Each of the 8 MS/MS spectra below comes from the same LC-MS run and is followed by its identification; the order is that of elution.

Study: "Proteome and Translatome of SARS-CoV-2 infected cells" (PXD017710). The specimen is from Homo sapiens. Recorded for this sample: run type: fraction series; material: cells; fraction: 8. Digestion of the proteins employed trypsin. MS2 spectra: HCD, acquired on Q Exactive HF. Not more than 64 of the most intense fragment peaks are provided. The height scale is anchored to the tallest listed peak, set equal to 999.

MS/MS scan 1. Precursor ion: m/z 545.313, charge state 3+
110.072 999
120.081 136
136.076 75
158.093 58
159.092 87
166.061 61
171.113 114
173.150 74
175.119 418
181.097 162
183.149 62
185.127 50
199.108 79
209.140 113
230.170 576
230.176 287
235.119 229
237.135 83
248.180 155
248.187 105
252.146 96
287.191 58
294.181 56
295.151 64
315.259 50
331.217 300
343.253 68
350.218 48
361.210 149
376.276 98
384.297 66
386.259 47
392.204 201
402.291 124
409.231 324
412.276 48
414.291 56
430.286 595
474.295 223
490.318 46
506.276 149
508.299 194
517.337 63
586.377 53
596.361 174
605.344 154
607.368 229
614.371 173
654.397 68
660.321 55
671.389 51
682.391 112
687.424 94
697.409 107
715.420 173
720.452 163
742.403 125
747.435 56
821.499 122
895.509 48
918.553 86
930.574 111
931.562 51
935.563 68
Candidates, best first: {"(tmt)-MLAHPLHVISMR": "confident"}
Theoretical neutral mass: 1632.9159 Da; Cleavages seen: 7 of 11; Source protein: Mitochondrial carrier homolog 1 (MTCH1, Q9NZJ7); Neutral mass: 1632.917 Da
Assignments:
110.072 999 imm(H)
120.081 136 ?
136.076 75 ?
158.093 58 y1-NH3+
159.092 87 ?
166.061 61 ?
171.113 114 ?
173.150 74 ?
175.119 418 y1+
181.097 162 ?
183.149 62 ?
185.127 50 ?
199.108 79 ?
209.140 113 ?
230.170 576 cleaved tag
230.176 287 ?
235.119 229 ?
237.135 83 ?
248.180 155 ?
248.187 105 ?
252.146 96 ?
287.191 58 ?
294.181 56 ?
295.151 64 ?
315.259 50 ?
331.217 300 ?
343.253 68 ?
350.218 48 int LHV
361.210 149 b1+
376.276 98 ?
384.297 66 ?
386.259 47 ?
392.204 201 ?
402.291 124 ?
409.231 324 ?
412.276 48 ?
414.291 56 ?
430.286 595 ?
474.295 223 b2+
490.318 46 ?
506.276 149 y4+
508.299 194 ?
517.337 63 a3+
586.377 53 ?
596.361 174 ?
605.344 154 y5+
607.368 229 ?
614.371 173 ?
654.397 68 a4+
660.321 55 ?
671.389 51 ?
682.391 112 b4+
687.424 94 ?
697.409 107 ?
715.420 173 ?
720.452 163 ?
742.403 125 y6+
747.435 56 ?
821.499 122 ?
895.509 48 ?
918.553 86 ?
930.574 111 ?
931.562 51 ?
935.563 68 ?
Probably co-isolated: (tmt)-TVPSTPTLVVPHR/3 at m/z 544.99, with y3+ 409.231, b2+ 430.286, y4+ 508.299, y5+ 607.368, b4+ 614.371, b5+ 715.420, y6+ 720.452, y7+ 821.499, y8+ 918.553

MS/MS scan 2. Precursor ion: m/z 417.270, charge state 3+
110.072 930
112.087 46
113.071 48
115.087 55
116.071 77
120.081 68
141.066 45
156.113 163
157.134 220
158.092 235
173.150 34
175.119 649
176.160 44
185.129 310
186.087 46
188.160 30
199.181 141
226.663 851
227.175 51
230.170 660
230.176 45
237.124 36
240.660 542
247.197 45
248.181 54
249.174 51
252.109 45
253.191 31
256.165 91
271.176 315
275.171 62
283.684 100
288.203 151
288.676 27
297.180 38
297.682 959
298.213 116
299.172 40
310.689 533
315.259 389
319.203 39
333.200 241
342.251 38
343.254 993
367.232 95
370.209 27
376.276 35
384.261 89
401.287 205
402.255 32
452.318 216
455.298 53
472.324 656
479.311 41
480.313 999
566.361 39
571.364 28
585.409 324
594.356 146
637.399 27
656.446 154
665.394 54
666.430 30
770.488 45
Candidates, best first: {"(tmt)-LHNALALIR": "confident"}
Theoretical neutral mass: 1248.7869 Da; Cleavages seen: 8 of 8; Source protein: Peroxisomal bifunctional enzyme (EHHADH, Q08426); Neutral mass: 1248.788 Da
Assignments:
110.072 930 imm(H)
112.087 46 imm(R-NH3)
113.071 48 ?
115.087 55 ?
116.071 77 ?
120.081 68 ?
141.066 45 ?
156.113 163 ?
157.134 220 int AL-CO
158.092 235 y1-NH3+
173.150 34 ?
175.119 649 y1+
176.160 44 ?
185.129 310 int AL
186.087 46 int NA
188.160 30 ?
199.181 141 int LI-CO
226.663 851 ?
227.175 51 int LI
230.170 660 cleaved tag
230.176 45 ?
237.124 36 ?
240.660 542 b2++
247.197 45 ?
248.181 54 ?
249.174 51 ?
252.109 45 int HN
253.191 31 ?
256.165 91 int ALA
271.176 315 y2-NH3+
275.171 62 ?
283.684 100 ?
288.203 151 y2+
288.676 27 b3-H2O++
297.180 38 ?
297.682 959 b3++
298.213 116 int LAL
299.172 40 int NAL
310.689 533 ?
315.259 389 a1+
319.203 39 ?
333.200 241 b4++
342.251 38 ?
343.254 993 b1+
367.232 95 ?
370.209 27 int NALA
376.276 35 ?
384.261 89 y3-NH3+
401.287 205 y3+
402.255 32 ?
452.318 216 a2+
455.298 53 y4-NH3+
472.324 656 y4+
479.311 41 ?
480.313 999 b2+
566.361 39 a3+
571.364 28 ?
585.409 324 y5+
594.356 146 b3+
637.399 27 a4+
656.446 154 y6+
665.394 54 b4+
666.430 30 ?
770.488 45 y7+

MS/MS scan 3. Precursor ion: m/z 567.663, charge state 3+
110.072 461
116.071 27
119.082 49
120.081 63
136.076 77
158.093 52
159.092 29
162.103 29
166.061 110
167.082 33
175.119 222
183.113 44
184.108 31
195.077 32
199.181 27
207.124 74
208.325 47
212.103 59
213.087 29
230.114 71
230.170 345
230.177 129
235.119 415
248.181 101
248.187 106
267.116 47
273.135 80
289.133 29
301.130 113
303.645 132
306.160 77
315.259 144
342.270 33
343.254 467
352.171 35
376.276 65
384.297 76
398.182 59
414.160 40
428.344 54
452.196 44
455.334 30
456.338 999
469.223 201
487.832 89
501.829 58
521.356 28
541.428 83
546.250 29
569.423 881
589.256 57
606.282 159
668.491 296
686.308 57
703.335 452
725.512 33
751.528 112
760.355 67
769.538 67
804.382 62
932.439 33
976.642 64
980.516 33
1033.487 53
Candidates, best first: {"(tmt)-ILIVTQTPHYMR": "confident"}
Theoretical neutral mass: 1699.9646 Da; Cleavages seen: 11 of 11; Source protein: La-related protein 1 (LARP1, Q6PKG0); Neutral mass: 1699.967 Da
Assignments:
110.072 461 imm(H)
116.071 27 ?
119.082 49 ?
120.081 63 ?
136.076 77 imm(Y)
158.093 52 y1-NH3+
159.092 29 ?
162.103 29 ?
166.061 110 ?
167.082 33 ?
175.119 222 y1+
183.113 44 ?
184.108 31 ?
195.077 32 ?
199.181 27 ?
207.124 74 int PH-CO
208.325 47 ?
212.103 59 int TQ-H2O
213.087 29 ?
230.114 71 int TQ
230.170 345 cleaved tag
230.177 129 ?
235.119 415 int PH
248.181 101 ?
248.187 106 ?
267.116 47 ?
273.135 80 int HY-CO
289.133 29 y2-NH3+
301.130 113 int HY
303.645 132 y4++
306.160 77 y2+
315.259 144 a1+
342.270 33 ?
343.254 467 b1+
352.171 35 y5++
376.276 65 ?
384.297 76 ?
398.182 59 int PHY
414.160 40 ?
428.344 54 a2+
452.196 44 y3-NH3+
455.334 30 ?
456.338 999 b2+
469.223 201 y3+
487.832 89 ?
501.829 58 ?
521.356 28 ?
541.428 83 a3+
546.250 29 ?
569.423 881 b3+
589.256 57 y4-NH3+
606.282 159 y4+
668.491 296 b4+
686.308 57 y5-NH3+
703.335 452 y5+
725.512 33 ?
751.528 112 b5-H2O+
760.355 67 ?
769.538 67 b5+
804.382 62 y6+
932.439 33 y7+
976.642 64 ?
980.516 33 ?
1033.487 53 y8+

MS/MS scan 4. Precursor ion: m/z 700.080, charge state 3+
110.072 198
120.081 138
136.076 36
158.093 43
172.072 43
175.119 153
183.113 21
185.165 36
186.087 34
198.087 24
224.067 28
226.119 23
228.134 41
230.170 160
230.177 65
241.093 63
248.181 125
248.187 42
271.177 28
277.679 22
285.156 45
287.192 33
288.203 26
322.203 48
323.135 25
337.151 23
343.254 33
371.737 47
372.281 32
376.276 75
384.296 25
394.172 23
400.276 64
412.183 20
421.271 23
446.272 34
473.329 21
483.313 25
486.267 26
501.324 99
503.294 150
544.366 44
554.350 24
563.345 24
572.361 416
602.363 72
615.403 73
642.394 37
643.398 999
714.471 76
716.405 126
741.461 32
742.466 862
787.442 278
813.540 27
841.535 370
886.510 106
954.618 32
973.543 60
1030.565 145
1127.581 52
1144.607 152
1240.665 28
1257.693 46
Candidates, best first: {"(tmt)-GITAAVVINGSVANVGGTLR": "confident"}
Theoretical neutral mass: 2097.2109 Da; Cleavages seen: 18 of 19; Source protein: Acyl-coenzyme A thioesterase 1 (ACOT1, Q86TX2); Neutral mass: 2097.218 Da
Assignments:
110.072 198 ?
120.081 138 ?
136.076 36 ?
158.093 43 y1-NH3+
172.072 43 int NG
175.119 153 y1+
183.113 21 ?
185.165 36 ?
186.087 34 int AN
198.087 24 ?
224.067 28 ?
226.119 23 ?
228.134 41 int IN
230.170 160 cleaved tag
230.177 65 ?
241.093 63 ?
248.181 125 ?
248.187 42 ?
271.177 28 y2-NH3+
277.679 22 ?
285.156 45 int ING
287.192 33 b1+
288.203 26 y2+
322.203 48 ?
323.135 25 ?
337.151 23 ?
343.254 33 ?
371.737 47 ?
372.281 32 a2+
376.276 75 ?
384.296 25 ?
394.172 23 ?
400.276 64 b2+
412.183 20 ?
421.271 23 ?
446.272 34 y4+
473.329 21 a3+
483.313 25 b3-H2O+
486.267 26 y5-NH3+
501.324 99 b3+
503.294 150 y5+
544.366 44 a4+
554.350 24 b4-H2O+
563.345 24 ?
572.361 416 b4+
602.363 72 y6+
615.403 73 a5+
642.394 37 ?
643.398 999 b5+
714.471 76 a6+
716.405 126 y7+
741.461 32 ?
742.466 862 b6+
787.442 278 y8+
813.540 27 a7+
841.535 370 b7+
886.510 106 y9+
954.618 32 b8+
973.543 60 y10+
1030.565 145 y11+
1127.581 52 y12-NH3+
1144.607 152 y12+
1240.665 28 y13-NH3+
1257.693 46 y13+

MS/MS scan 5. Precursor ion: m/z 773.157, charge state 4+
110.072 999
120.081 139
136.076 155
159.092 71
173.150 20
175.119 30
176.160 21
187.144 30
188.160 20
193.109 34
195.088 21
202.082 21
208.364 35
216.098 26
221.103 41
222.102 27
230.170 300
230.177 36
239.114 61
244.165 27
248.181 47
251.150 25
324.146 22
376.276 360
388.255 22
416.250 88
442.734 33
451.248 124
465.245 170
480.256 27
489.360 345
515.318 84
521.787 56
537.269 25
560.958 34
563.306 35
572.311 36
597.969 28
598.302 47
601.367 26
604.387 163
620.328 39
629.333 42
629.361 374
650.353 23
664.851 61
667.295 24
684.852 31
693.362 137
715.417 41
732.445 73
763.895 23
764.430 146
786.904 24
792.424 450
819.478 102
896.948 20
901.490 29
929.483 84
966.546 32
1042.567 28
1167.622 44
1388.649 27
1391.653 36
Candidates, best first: {"(tmt)-WVNYHLTNAGWHTISNFSQDIK(tmt)": "confident"}
Theoretical neutral mass: 3088.5925 Da; Cleavages seen: 17 of 21; Source protein: Plastin-1 (PLS1, Q14651); Neutral mass: 3088.599 Da
Assignments:
110.072 999 imm(H)
120.081 139 imm(F)
136.076 155 imm(Y)
159.092 71 imm(W)
173.150 20 ?
175.119 30 ?
176.160 21 ?
187.144 30 ?
188.160 20 ?
193.109 34 ?
195.088 21 ?
202.082 21 int SN
208.364 35 ?
216.098 26 int TN
221.103 41 int HT-H2O
222.102 27 ?
230.170 300 cleaved tag
230.177 36 ?
239.114 61 int HT
244.165 27 ?
248.181 47 ?
251.150 25 int HL
324.146 22 int WH
376.276 360 y1+
388.255 22 a1+
416.250 88 b1+
442.734 33 ?
451.248 124 ?
465.245 170 b5++
480.256 27 ?
489.360 345 y2+
515.318 84 b2+
521.787 56 b6++
537.269 25 ?
560.958 34 ?
563.306 35 b7-H2O++
572.311 36 b7++
597.969 28 ?
598.302 47 ?
601.367 26 a3+
604.387 163 y3+
620.328 39 b8-H2O++
629.333 42 b8++
629.361 374 b3+
650.353 23 ?
664.851 61 b9++
667.295 24 ?
684.852 31 b10-NH3++
693.362 137 b10++
715.417 41 y4-NH3+
732.445 73 y4+
763.895 23 ?
764.430 146 a4+
786.904 24 ?
792.424 450 b4+
819.478 102 y5+
896.948 20 b13-NH3++
901.490 29 a5+
929.483 84 b5+
966.546 32 y6+
1042.567 28 b6+
1167.622 44 y8+
1388.649 27 ?
1391.653 36 ?

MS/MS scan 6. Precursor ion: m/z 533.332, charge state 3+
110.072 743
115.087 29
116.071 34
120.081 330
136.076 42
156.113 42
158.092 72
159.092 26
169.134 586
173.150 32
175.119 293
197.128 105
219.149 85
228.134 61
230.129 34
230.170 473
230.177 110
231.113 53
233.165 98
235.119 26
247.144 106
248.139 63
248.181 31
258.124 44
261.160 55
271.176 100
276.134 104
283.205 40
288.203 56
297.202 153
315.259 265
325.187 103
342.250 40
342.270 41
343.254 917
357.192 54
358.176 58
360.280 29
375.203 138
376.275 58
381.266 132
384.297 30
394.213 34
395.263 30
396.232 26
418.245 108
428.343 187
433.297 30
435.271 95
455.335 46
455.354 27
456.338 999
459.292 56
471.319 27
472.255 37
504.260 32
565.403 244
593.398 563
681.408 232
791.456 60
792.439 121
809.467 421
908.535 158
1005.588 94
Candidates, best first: {"(tmt)-LIHPVQFVFLR": "confident"}
Theoretical neutral mass: 1596.9707 Da; Cleavages seen: 9 of 10; Source protein: GDP-Man:Man(3)GlcNAc(2)-PP-Dol alpha-1,2-mannosyltransferase (ALG11, Q2TAA5); Neutral mass: 1596.974 Da
Assignments:
110.072 743 imm(H)
115.087 29 ?
116.071 34 ?
120.081 330 imm(F)
136.076 42 ?
156.113 42 ?
158.092 72 y1-NH3+
159.092 26 ?
169.134 586 int PV-CO
173.150 32 ?
175.119 293 y1+
197.128 105 int PV
219.149 85 int FV-CO
228.134 61 int VQ
230.129 34 ?
230.170 473 cleaved tag
230.177 110 ?
231.113 53 ?
233.165 98 int FL-CO
235.119 26 int HP
247.144 106 int FV
248.139 63 int QF-CO
248.181 31 ?
258.124 44 ?
261.160 55 int FL
271.176 100 y2-NH3+
276.134 104 int QF
283.205 40 ?
288.203 56 y2+
297.202 153 b3++
315.259 265 a1+
325.187 103 int PVQ
342.250 40 ?
342.270 41 ?
343.254 917 b1+
357.192 54 ?
358.176 58 ?
360.280 29 ?
375.203 138 int VQF
376.275 58 ?
381.266 132 ?
384.297 30 ?
394.213 34 int FVF
395.263 30 b5++
396.232 26 ?
418.245 108 y3-NH3+
428.343 187 a2+
433.297 30 ?
435.271 95 y3+
455.335 46 ?
455.354 27 ?
456.338 999 b2+
459.292 56 b6++
471.319 27 ?
472.255 37 int PVQF
504.260 32 ?
565.403 244 a3+
593.398 563 b3+
681.408 232 y5+
791.456 60 ?
792.439 121 y6-NH3+
809.467 421 y6+
908.535 158 y7+
1005.588 94 y8+

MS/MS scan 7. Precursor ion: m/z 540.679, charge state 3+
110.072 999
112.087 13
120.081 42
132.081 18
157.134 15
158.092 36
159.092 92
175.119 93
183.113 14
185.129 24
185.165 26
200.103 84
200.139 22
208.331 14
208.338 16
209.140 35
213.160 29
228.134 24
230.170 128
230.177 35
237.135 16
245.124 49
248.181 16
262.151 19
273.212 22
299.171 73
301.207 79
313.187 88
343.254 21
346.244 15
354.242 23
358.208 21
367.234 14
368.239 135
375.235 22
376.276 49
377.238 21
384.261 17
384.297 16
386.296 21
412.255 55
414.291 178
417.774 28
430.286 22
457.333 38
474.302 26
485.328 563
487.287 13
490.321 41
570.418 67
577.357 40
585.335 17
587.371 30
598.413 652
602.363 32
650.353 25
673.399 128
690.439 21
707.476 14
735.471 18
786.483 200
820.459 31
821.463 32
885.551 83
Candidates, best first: {"(tmt)-ALALHVLAQVISR": "confident"}
Theoretical neutral mass: 1619.0086 Da; Cleavages seen: 12 of 12; Source protein: RNA polymerase II-associated protein 1 (RPAP1, Q9BWH6); Neutral mass: 1619.015 Da
Assignments:
110.072 999 imm(H)
112.087 13 imm(R-NH3)
120.081 42 ?
132.081 18 ?
157.134 15 int LA-CO
158.092 36 y1-NH3+
159.092 92 ?
175.119 93 y1+
183.113 14 ?
185.129 24 int LA
185.165 26 int VL-CO
200.103 84 int AQ
200.139 22 int QV-CO
208.331 14 ?
208.338 16 ?
209.140 35 int HV-CO
213.160 29 int VL
228.134 24 int QV
230.170 128 cleaved tag
230.177 35 ?
237.135 16 int HV
245.124 49 y2-NH3+
248.181 16 ?
262.151 19 y2+
273.212 22 a1+
299.171 73 int AQV
301.207 79 b1+
313.187 88 int LAQ
343.254 21 ?
346.244 15 ?
354.242 23 ?
358.208 21 y3-NH3+
367.234 14 ?
368.239 135 b5++
375.235 22 y3+
376.276 49 ?
377.238 21 ?
384.261 17 ?
384.297 16 ?
386.296 21 a2+
412.255 55 int VLAQ
414.291 178 b2+
417.774 28 b6++
430.286 22 ?
457.333 38 a3+
474.302 26 y4+
485.328 563 b3+
487.287 13 ?
490.321 41 ?
570.418 67 a4+
577.357 40 ?
585.335 17 y5-NH3+
587.371 30 ?
598.413 652 b4+
602.363 32 y5+
650.353 25 ?
673.399 128 y6+
690.439 21 ?
707.476 14 a5+
735.471 18 b5+
786.483 200 y7+
820.459 31 ?
821.463 32 ?
885.551 83 y8+

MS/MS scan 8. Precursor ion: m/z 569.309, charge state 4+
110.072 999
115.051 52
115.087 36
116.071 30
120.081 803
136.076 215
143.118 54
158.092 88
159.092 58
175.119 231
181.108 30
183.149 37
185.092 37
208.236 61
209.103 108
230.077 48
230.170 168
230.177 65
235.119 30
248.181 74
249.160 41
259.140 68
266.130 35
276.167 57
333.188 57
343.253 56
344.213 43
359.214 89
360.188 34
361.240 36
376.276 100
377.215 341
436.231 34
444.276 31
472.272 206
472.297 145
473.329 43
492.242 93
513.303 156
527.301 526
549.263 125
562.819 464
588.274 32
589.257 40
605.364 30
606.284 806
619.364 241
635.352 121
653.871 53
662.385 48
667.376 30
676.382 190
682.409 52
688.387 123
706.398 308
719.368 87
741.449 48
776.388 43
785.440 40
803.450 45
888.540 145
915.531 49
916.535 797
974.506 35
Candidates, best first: {"(tmt)-ELFSPLHALNFGIGGDTTR": "confident"}
Theoretical neutral mass: 2273.2007 Da; Cleavages seen: 17 of 18; Source protein: Platelet-activating factor acetylhydrolase IB subunit alpha2 (PAFAH1B2, P68402); Neutral mass: 2273.207 Da
Assignments:
110.072 999 imm(H)
115.051 52 int GG
115.087 36 ?
116.071 30 ?
120.081 803 imm(F)
136.076 215 ?
143.118 54 ?
158.092 88 y1-NH3+
159.092 58 ?
175.119 231 y1+
181.108 30 int HA-CO
183.149 37 ?
185.092 37 int SP
208.236 61 ?
209.103 108 int HA
230.077 48 int GGD
230.170 168 cleaved tag
230.177 65 ?
235.119 30 ?
248.181 74 ?
249.160 41 ?
259.140 68 y2-NH3+
266.130 35 y5-H2O++
276.167 57 y2+
333.188 57 ?
343.253 56 ?
344.213 43 ?
359.214 89 b1+
360.188 34 y7++
361.240 36 ?
376.276 100 ?
377.215 341 y3+
436.231 34 int HALN
444.276 31 ?
472.272 206 ?
472.297 145 b2+
473.329 43 ?
492.242 93 y4+
513.303 156 ?
527.301 526 b7++
549.263 125 y5+
562.819 464 b8++
588.274 32 y6-H2O+
589.257 40 y6-NH3+
605.364 30 ?
606.284 806 y6+
619.364 241 b3+
635.352 121 ?
653.871 53 ?
662.385 48 ?
667.376 30 b10-H2O++
676.382 190 b10++
682.409 52 ?
688.387 123 b4-H2O+
706.398 308 b4+
719.368 87 y7+
741.449 48 ?
776.388 43 y8+
785.440 40 b5-H2O+
803.450 45 b5+
888.540 145 a6+
915.531 49 ?
916.535 797 b6+
974.506 35 ?